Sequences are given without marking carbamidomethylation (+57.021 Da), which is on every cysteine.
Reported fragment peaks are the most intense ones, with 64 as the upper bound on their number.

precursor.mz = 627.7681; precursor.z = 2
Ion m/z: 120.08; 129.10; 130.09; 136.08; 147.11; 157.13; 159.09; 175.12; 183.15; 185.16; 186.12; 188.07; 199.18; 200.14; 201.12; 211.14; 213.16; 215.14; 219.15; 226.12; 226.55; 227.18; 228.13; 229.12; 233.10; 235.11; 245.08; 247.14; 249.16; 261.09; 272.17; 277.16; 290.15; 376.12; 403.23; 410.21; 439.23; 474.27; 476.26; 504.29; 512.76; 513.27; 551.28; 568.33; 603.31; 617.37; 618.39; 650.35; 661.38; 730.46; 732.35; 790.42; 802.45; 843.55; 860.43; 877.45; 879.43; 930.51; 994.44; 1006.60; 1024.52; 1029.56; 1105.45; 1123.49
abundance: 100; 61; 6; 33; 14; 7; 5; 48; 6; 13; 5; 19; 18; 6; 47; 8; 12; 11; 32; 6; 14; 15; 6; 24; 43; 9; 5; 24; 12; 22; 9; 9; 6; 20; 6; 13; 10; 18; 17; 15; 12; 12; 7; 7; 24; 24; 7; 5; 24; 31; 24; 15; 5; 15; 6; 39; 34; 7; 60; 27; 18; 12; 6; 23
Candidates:
* MEDFEEAIDR - almost certain, 99%
Modified residues: none
Formula: C52H79N13O21S
Monoisotopic mass: 1253.5234 Da
Bonds covered: 9 of 9
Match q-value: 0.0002
Source protein: ATP-dependent zinc metalloprotease FtsH (ftsH, H9UAJ7)
Position in protein: 390-399
Organism: Fervidobacterium pennivorans
Neutral mass: 1253.522 Da
Assignments: immonium F = 120.08; y1 = 175.12; a2 = 233.10; b2 = 261.09; y2 = 290.15; b3 = 376.12; y3 = 403.23; y4 = 474.27; y5 = 603.31; y6 = 732.35; y7 = 879.43; y8 = 994.44; y9 = 1123.49

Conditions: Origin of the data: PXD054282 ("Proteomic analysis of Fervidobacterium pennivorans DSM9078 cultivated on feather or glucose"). Sample organism: Fervidobacterium pennivorans DSM 9078. Digestion of the proteins employed trypsin. Source instrument: Orbitrap Exploris 480.